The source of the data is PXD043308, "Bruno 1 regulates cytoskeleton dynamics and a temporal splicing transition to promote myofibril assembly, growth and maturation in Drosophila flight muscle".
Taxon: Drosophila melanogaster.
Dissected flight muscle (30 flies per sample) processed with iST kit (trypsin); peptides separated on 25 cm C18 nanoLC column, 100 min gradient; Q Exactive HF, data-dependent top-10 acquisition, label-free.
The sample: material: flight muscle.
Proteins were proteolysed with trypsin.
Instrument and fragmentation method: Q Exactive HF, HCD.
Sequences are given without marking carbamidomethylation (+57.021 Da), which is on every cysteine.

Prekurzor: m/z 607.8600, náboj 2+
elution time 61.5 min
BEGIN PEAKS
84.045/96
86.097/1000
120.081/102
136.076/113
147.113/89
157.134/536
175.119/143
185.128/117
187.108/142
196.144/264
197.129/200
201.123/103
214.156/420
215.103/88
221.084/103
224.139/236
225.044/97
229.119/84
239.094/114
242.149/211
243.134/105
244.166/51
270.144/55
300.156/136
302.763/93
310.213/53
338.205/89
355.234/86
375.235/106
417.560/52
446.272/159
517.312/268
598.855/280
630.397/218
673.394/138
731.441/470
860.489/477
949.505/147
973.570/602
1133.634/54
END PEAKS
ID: QLIQ[Deamidated]TLAASIR (prob. 0.99)
Calculated monoisotopic mass: 1213.7030 Da | Mass error: +2.0 ppm | Share of listed intensity explained: 72% | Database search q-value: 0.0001 | Measured neutral mass: 1213.705 Da | Residues whose order the peaks leave open: Q1-L2, S9-I10
Fragment ions: [(86.097, "immonium L/I"), (973.570, "y9"), (157.134, "LA-CO internal"), (860.489, "y8"), (731.441, "y7"), (214.156, "a2"), (598.855, "p-H2O^2+"), (517.312, "y5"), (224.139, "b2-H2O"), (630.397, "y6"), (242.149, "b2"), (446.272, "y4"), (175.119, "y1"), (185.128, "LA internal"), (375.235, "y3"), (243.134, "IQ[Deamidated] internal"), (201.123, "SI internal"), (84.045, "immonium Q-NH3"), (338.205, "b3-NH3"), (355.234, "b3")]